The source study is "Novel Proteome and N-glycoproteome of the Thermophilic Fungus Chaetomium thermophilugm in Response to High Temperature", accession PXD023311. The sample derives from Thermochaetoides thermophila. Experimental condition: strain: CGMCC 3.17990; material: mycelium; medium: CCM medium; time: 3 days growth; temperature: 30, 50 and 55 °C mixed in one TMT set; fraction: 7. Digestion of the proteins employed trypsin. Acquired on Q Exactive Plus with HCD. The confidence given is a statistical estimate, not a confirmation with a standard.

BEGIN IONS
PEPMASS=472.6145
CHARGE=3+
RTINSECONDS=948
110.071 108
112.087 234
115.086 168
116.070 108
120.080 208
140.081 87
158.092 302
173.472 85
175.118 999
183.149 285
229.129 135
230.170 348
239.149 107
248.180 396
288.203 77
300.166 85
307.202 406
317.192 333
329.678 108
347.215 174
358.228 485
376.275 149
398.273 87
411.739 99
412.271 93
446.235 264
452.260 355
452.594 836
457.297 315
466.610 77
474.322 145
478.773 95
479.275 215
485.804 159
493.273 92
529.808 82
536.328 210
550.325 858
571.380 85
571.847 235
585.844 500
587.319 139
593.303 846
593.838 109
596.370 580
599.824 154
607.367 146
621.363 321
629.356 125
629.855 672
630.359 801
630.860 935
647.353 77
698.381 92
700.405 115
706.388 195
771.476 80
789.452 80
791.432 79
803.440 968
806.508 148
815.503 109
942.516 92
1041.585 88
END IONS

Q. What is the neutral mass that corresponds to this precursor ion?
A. 1414.822 Da, found by subtracting 1.00728 from the m/z and multiplying the difference by 3.

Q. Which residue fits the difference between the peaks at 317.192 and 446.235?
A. Taking the difference yields 129.043, in agreement with glutamate (E), residue mass 129.043.

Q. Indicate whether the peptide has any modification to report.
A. Yes, record a TMT 6/10/11-plex tag on the N-terminus.

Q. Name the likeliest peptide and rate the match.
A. [TMT6plex]-QVRPIFEAAR (secure)

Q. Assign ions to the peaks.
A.
* 175.118 = y1
* 317.192 = y3
* 446.235 = y4
* 593.303 = y5
* 706.388 = y6
* 803.440 = y7
* 529.808 = y9++
* 358.228 = b1
* 457.297 = b2
* 307.202 = b3++
* 412.271 = b5++
* 485.804 = b6++
* 550.325 = b7++
* 585.844 = b8++
* 621.363 = b9++
* 158.092 = y1-NH3
* 229.129 = y2-NH3
* 300.166 = y3-NH3
* 942.516 = y8-NH3
* 1041.585 = y9-NH3
* 596.370 = b3-NH3
* 347.215 = b4-NH3++
* 806.508 = b5-NH3
* 466.610 = precursor-H2O+++
* 112.087 = imm. R-NH3
* 120.080 = imm. F
* 230.170 = whole tag

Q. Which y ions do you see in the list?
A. y1, y3, y4, y5, y6, y7 and y9.

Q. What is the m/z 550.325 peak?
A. m/z 550.325 represents b7++, namely the first 7 residues (QVRPIFE), charge 2+.

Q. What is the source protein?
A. DAGKc domain-containing protein (CTHT_0031500, G0S4M1, Chaetomium thermophilum), residues 166 to 175.